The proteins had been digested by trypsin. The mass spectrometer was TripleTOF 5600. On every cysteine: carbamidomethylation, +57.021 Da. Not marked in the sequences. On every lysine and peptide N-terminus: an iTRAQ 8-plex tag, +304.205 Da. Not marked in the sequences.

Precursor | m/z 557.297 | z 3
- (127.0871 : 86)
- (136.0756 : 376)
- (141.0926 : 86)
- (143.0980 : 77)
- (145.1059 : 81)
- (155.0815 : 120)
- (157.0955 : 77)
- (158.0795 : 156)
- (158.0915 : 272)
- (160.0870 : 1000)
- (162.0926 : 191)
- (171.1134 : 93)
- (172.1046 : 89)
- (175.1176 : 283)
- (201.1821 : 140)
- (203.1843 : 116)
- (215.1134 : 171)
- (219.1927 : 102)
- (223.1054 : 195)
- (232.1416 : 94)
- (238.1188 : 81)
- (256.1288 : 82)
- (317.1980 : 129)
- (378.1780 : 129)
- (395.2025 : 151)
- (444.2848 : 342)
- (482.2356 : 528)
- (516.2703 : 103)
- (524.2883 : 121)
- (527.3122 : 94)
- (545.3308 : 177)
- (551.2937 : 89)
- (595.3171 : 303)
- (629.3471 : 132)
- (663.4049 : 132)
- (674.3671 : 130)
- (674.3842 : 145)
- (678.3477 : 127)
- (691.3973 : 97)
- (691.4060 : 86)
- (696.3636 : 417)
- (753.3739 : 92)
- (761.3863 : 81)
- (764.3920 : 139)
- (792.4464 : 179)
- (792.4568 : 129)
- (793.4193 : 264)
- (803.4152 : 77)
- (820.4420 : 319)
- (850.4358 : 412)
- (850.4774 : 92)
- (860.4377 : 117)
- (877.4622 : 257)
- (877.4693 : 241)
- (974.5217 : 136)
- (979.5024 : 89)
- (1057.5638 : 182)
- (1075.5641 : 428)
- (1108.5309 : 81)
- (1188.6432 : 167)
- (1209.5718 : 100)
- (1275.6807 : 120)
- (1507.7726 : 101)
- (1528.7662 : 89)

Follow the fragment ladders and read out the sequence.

The precursor at m/z 557.297 with charge 3+ has a neutral mass of 1668.869 Da.

y-ion ladder, read starting at the C-terminus, from H2O plus a proton (19.018):
y1 175.1176: +156.0998 = R
y2 232.1416: +57.0240 = G
y3 395.2025: +163.0609 = Y
y4 482.2356: +87.0331 = S
y5 595.3171: +113.0815 = L/I
y6 696.3636: +101.0465 = T
y7 793.4193: +97.0557 = P
y8 850.4358: +57.0165 = G
y10 1108.5309: +258.0951 = maybe E + E
y11 1209.5718: +101.0409 = T
Last y ion to MH+: 460.30 = R with the terminal +304.21

b-ion series, N-terminus onward, starting at 1.007 (a proton):
b(n) 691.4060: +690.3987 = a gap (residues unknown)
b(n) 820.4420: +129.0360 = E
b(n) 877.4693: +57.0273 = G
b(n) 974.5217: +97.0524 = P
b(n) 1075.5641: +101.0424 = T
b(n) 1188.6432: +113.0791 = L/I
b(n) 1275.6807: +87.0375 = S
Gap between the last b ion and the whole peptide (MH+, less water): 376.19 = a gap (residues unknown)

Given the precursor mass, the b ion at 691.4060 and the y ion at 1108.5309 break bonds that are 129.05 apart: E

Match = RTEEGPTLSYGR, mass (calc.) = 1668.874 Da. The ladders do not distinguish L from I.

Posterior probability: 0.99
Fragment ions: 127.0871 = internal-GP-CO, 136.0756 = imm Y, 155.0815 = internal-GP, 158.0915 = y1-NH3, 175.1176 = y1, 215.1134 = y2-NH3, 232.1416 = y2, 238.1188 = internal-GPT-H2O, 256.1288 = internal-GPT, 378.1780 = y3-NH3, 395.2025 = y3, 482.2356 = y4, 545.3308 = b2-NH3, 551.2937 = prec-H2O³⁺, 595.3171 = y5, 629.3471 = b9-H2O²⁺, 663.4049 = a3, 674.3842 = b3-NH3, 678.3477 = y6-H2O, 691.4060 = b3, 696.3636 = y6, 792.4464 = a4, 793.4193 = y7, 803.4152 = b4-NH3, 820.4420 = b4, 850.4358 = y8, 860.4377 = b5-NH3, 877.4693 = b5, 974.5217 = b6, 979.5024 = y9, 1057.5638 = b7-H2O, 1075.5641 = b7, 1108.5309 = y10, 1188.6432 = b8, 1209.5718 = y11, 1275.6807 = b9